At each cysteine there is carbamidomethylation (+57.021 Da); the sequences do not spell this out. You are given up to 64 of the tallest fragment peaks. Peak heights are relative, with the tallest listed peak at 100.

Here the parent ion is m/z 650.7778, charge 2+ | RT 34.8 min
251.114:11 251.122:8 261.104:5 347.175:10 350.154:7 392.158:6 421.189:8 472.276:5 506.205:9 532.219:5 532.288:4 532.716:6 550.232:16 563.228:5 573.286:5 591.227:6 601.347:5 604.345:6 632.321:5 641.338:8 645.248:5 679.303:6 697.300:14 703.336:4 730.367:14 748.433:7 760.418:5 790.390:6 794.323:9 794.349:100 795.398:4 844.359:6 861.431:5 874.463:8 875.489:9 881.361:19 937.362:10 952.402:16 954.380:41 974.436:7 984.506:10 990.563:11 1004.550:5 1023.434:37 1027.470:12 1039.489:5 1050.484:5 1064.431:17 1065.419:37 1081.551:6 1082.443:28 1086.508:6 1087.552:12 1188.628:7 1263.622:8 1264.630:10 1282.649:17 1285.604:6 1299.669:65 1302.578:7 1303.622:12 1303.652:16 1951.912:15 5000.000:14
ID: AFQCPFEGCGK
Est. probability: 99%
Monoisotopic mass: 1299.5376 Da | Error: +2.6 ppm | Explained intensity: 37% | Bonds covered: 6 of 10 | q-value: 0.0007
Annotation:
  421.19 y4
  550.23 y5
  697.30 y6
  794.35 y7
  954.38 y8
  1082.44 y9
  347.18 b3
  532.22 y5-H2O
  937.36 y8-NH3
  1064.43 y9-H2O
  1065.42 y9-NH3
  532.72 y9-H2O 2+
  591.23 internal-PFEGC

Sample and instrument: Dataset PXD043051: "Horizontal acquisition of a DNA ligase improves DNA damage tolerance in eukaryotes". Derived from Adineta vaga. Sample conditions: material: whole animal soluble protein extract. Proteins were digested with trypsin. MS instrument: timsTOF Pro.